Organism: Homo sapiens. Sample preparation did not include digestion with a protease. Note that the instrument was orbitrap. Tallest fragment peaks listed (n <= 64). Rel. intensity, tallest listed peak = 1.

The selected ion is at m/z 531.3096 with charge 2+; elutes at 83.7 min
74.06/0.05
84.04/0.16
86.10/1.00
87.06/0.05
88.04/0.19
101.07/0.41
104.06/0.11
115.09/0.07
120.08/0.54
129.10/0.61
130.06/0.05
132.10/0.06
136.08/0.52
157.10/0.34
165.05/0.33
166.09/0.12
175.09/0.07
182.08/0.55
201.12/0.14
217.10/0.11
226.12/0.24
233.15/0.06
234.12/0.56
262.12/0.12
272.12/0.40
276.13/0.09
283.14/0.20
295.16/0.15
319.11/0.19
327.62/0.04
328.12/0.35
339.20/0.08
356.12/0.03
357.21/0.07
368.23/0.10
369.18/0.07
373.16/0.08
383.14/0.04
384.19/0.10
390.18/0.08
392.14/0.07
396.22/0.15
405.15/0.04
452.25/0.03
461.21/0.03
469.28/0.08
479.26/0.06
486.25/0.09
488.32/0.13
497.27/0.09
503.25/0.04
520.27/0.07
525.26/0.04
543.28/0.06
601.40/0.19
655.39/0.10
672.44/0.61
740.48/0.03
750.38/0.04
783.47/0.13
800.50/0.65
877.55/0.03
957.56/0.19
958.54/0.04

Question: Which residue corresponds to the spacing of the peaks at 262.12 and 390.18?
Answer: The spacing comes out at 128.06. That corresponds to glutamine (Q), residue mass 128.06.

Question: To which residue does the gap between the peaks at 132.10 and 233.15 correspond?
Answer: Subtraction gives 101.05, which matches the residue mass of threonine (T) (101.05).

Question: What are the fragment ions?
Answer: 132.10 (y1 +L) | 233.15 (y2 +T) | 488.32 (y4 +RV) | 601.40 (y5 +I) | 672.44 (y6 +A) | 800.50 (y7 +Q) | 262.12 (b2 +NF) | 390.18 (b3 +Q) | 461.21 (b4 +A) | 783.47 (y7-17) | 87.06 (a1) | 234.12 (a2) | 74.06 (imm(T)) | 84.04 (imm(Q-17)) | 86.10 (imm(L/I)) | 101.07 (imm(Q)) | 120.08 (imm(F))

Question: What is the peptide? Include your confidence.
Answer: NFQAIRVTL
Reliability: very strong

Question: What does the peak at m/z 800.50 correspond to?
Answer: For m/z 800.50, the assignment is y7: the last 7 residues (QAIRVTL), charge 1+.

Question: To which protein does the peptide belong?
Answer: Protein ARV1 (ARV1, Q9H2C2), residues 219 to 227.

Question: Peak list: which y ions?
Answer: y1, y2, y4, y5, y6 and y7.